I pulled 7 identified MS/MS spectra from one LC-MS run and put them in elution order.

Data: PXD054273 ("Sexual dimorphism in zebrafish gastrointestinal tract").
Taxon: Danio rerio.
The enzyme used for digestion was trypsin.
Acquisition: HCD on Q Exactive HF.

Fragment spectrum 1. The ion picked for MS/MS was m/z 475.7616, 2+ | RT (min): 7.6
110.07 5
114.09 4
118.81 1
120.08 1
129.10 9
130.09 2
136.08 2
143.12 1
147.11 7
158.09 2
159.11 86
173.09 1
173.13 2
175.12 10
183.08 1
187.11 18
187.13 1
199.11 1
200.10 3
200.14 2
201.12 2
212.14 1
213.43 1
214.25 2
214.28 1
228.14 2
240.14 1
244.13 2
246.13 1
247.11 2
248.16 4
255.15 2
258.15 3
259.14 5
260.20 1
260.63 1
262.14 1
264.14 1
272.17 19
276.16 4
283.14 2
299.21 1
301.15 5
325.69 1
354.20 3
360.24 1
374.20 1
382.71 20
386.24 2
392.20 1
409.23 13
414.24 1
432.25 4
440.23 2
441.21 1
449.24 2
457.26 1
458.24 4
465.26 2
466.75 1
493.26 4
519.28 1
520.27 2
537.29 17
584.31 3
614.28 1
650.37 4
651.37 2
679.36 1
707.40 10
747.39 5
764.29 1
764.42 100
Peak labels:
* 175.12 = y1
* 272.17 = y2
* 409.23 = y3
* 537.29 = y4
* 650.37 = y5
* 325.69 = y5^2
* 707.40 = y6
* 354.20 = y6^2
* 764.42 = y7
* 382.71 = y7^2
* 432.25 = y8^2
* 187.11 = b2
* 244.13 = b3
* 301.15 = b4
* 414.24 = b5
* 679.36 = b7
* 158.09 = y1-17
* 255.15 = y2-17
* 392.20 = y3-17
* 519.28 = y4-18
* 520.27 = y4-17
* 260.63 = y4-17^2
* 747.39 = y7-17
* 374.20 = y7-17^2
* 283.14 = b4-18
* 159.11 = a2
* 386.24 = a5
* 228.14 = int GGI
* 110.07 = imm H
Top candidate: SVGGIQHPR
Confidence in the match: 99%
Could also be: none in contention
Share of listed intensity explained: 78%
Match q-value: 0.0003
Measured neutral mass: 949.509 Da

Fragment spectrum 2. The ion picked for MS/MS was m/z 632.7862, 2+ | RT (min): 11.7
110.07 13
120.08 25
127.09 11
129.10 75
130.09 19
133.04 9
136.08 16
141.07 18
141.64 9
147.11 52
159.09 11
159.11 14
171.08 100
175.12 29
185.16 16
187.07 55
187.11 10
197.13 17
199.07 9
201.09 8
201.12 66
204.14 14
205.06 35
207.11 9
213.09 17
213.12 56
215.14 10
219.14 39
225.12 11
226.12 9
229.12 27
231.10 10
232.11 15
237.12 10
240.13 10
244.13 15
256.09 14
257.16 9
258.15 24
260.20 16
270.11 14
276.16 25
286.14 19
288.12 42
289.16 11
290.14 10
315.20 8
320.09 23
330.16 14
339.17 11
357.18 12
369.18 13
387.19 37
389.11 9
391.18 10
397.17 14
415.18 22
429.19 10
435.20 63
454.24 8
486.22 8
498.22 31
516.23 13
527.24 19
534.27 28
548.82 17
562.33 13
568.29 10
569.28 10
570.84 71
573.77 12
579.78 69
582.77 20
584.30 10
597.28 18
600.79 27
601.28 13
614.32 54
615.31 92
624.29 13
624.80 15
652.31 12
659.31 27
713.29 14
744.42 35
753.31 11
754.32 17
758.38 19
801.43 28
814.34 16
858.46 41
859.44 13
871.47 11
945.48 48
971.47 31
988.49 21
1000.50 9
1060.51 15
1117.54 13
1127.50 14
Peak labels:
* 147.11 = y1
* 435.20 = y3
* 534.27 = y4
* 744.42 = y6
* 801.43 = y7
* 858.46 = y8
* 945.48 = y9
* 1060.51 = y10
* 1117.54 = y11
* 205.06 = b2
* 320.09 = b3
* 129.10 = y1-18
* 130.09 = y1-17
* 257.16 = y2-18
* 258.15 = y2-17
* 141.07 = b2-64
* 256.09 = b3-64
* 389.11 = b4-18
* 713.29 = b8-18
* 600.79 = precursor-64^2
* 133.04 = imm C(cam)
Top candidate: M(+15.99)GDSGGPLVC(+57.02)QK
Confidence in the match: 99%
Could also be: none in contention
Share of listed intensity explained: 26%
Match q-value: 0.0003
Measured neutral mass: 1263.558 Da

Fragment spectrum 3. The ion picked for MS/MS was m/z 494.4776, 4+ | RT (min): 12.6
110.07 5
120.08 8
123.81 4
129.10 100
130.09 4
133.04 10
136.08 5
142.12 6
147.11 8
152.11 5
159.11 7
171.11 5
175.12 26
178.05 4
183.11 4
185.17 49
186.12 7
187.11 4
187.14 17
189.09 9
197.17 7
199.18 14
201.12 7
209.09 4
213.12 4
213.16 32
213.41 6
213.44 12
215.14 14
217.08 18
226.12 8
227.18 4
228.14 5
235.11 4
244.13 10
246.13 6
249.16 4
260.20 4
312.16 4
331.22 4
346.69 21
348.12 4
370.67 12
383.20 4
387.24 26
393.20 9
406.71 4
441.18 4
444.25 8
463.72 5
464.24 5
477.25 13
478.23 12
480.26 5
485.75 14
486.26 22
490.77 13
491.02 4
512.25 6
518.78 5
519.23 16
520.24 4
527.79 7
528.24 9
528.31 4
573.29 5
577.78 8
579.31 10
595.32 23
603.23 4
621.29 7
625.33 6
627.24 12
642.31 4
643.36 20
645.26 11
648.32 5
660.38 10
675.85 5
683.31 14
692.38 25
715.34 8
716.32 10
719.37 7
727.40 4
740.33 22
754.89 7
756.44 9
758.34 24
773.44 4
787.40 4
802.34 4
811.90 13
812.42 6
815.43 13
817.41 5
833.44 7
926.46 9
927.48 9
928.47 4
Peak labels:
* 175.12 = y1
* 512.25 = y4
* 683.31 = y6
* 463.72 = y8^2
* 528.24 = y9^2
* 577.78 = y10^2
* 621.29 = y11^2
* 244.13 = b2
* 444.25 = b4
* 573.29 = b5
* 226.12 = b2-18
* 802.34 = b7-18
* 133.04 = imm C(cam)
* 136.08 = imm Y
Top candidate: KDTVEC(+57.02)SVEDKGNSSYR picked at isotope +1
Confidence in the match: 90%
Could also be: none in contention
Share of listed intensity explained: 12%
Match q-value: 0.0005
Measured neutral mass: 1973.881 Da (M+1 peak)

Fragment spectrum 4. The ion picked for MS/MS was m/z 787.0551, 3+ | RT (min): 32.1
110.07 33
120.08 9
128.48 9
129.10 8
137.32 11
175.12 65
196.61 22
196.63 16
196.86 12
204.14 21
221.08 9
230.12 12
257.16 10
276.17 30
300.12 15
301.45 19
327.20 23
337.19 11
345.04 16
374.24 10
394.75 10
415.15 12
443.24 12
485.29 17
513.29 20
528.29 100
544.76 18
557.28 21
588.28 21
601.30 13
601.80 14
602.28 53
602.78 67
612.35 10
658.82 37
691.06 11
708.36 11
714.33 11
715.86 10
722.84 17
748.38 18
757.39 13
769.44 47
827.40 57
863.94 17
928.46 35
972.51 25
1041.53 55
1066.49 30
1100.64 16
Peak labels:
* 175.12 = y1
* 528.29 = y4
* 827.40 = y7
* 928.46 = y8
* 1041.53 = y9
* 300.12 = b3
* 415.15 = b4
* 1066.49 = b10
* 602.28 = b11^2
* 658.82 = b12^2
* 110.07 = imm H
* 602.78 = b11^2 iso1
Top candidate: DPSDPDRPSVHIITPSDPQQR picked at isotope +2
Confidence in the match: 90%
Could also be: none in contention
Share of listed intensity explained: 48%
Measured neutral mass: 2358.143 Da (M+2 peak)

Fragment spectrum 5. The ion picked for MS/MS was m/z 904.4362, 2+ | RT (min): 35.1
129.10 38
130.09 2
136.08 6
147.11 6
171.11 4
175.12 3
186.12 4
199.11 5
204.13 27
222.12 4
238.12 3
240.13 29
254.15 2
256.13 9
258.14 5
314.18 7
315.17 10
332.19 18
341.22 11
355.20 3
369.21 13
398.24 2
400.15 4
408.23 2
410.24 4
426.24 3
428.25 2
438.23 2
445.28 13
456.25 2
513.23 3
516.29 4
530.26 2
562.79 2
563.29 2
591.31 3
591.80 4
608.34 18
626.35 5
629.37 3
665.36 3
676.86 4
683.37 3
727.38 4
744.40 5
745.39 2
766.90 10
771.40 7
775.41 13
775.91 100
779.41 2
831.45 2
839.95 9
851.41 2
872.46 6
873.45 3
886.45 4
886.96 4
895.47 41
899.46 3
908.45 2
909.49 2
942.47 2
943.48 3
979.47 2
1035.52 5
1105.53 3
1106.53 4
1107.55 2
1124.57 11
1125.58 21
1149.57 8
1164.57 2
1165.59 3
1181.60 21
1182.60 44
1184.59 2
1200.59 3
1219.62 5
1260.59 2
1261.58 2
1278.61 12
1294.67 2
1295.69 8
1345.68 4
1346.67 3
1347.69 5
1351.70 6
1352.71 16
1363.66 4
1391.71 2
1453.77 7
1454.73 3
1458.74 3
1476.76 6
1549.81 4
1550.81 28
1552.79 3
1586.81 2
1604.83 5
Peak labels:
* 175.12 = y1
* 516.29 = y4
* 629.37 = y5
* 744.40 = y6
* 872.46 = y7
* 1035.52 = y8
* 1149.57 = y9
* 1278.61 = y10
* 530.26 = b6
* 727.38 = y6-17
* 1260.59 = y10-18
* 1261.58 = y10-17
* 400.15 = b5-17
* 513.23 = b6-17
* 136.08 = imm Y
Top candidate: TGSGNIENYQDINQVR
Confidence in the match: 90%
Could also be: none in contention
Share of listed intensity explained: 9%
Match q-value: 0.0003
Measured neutral mass: 1806.858 Da

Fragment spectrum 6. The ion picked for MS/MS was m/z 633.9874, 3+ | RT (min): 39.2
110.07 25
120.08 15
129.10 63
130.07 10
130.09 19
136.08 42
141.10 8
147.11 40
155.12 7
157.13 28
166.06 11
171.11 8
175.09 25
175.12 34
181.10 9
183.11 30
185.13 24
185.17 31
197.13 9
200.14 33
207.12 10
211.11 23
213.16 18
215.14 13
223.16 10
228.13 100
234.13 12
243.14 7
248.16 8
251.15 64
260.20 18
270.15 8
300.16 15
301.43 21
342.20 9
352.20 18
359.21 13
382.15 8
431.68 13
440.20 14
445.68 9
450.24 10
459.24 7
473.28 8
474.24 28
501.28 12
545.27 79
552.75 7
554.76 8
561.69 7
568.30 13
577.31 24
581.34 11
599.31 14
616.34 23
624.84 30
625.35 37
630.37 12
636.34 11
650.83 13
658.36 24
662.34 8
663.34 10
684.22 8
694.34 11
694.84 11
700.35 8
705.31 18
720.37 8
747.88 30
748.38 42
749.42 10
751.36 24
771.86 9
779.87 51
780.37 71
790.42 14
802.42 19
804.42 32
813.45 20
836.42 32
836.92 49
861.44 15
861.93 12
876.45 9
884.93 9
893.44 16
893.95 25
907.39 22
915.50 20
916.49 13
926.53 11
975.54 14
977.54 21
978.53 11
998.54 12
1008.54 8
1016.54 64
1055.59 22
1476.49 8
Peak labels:
* 147.11 = y1
* 260.20 = y2
* 1008.54 = y8
* 650.83 = y10^2
* 694.34 = y11^2
* 751.36 = y12^2
* 779.87 = y13^2
* 836.42 = y14^2
* 893.44 = y15^2
* 228.13 = b2
* 599.31 = b6
* 129.10 = y1-18
* 130.09 = y1-17
* 662.34 = y11-64^2
* 747.88 = y13-64^2
* 804.42 = y14-64^2
* 861.44 = y15-64^2
* 884.93 = y15-17^2
* 211.11 = b2-17
* 200.14 = a2
* 382.15 = int M(+15.99)YA
* 136.08 = imm Y
* 694.84 = y11^2 iso1
* 748.38 = y13-64^2 iso1
* 780.37 = y13^2 iso1
* 836.92 = y14^2 iso1
* 893.95 = y15^2 iso1
Top candidate: INIGNSYENRPM(+15.99)YALK picked at isotope +1
Confidence in the match: 90%
Could also be: INIGNSYENRP(+15.99)MYALK picked at isotope +1 5%
Share of listed intensity explained: 39%
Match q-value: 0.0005
Measured neutral mass: 1898.940 Da (M+1 peak)

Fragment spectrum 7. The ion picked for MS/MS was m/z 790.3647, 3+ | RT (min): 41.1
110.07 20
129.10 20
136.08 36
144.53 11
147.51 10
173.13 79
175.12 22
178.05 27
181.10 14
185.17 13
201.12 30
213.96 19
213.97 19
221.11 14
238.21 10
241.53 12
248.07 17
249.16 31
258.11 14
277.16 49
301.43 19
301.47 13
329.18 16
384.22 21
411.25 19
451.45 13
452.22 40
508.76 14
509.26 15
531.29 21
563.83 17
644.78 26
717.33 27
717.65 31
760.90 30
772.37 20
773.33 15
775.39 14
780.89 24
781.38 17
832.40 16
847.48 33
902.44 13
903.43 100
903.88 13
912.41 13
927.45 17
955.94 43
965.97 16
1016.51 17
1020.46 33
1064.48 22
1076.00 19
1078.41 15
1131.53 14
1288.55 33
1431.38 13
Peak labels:
* 175.12 = y1
* 411.25 = y3
* 927.45 = y7
* 775.39 = y13^2
* 832.40 = y14^2
* 912.41 = y15^2
* 955.94 = y16^2
* 1020.46 = y17^2
* 201.12 = b2
* 329.18 = b3
* 173.13 = a2
* 110.07 = imm H
Top candidate: SLQESC(+57.02)NGEVSLHC(+57.02)LQDHVR picked at isotope +1
Confidence in the match: 99%
Could also be: none in contention
Share of listed intensity explained: 25%
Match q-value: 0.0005
Measured neutral mass: 2368.072 Da (M+1 peak)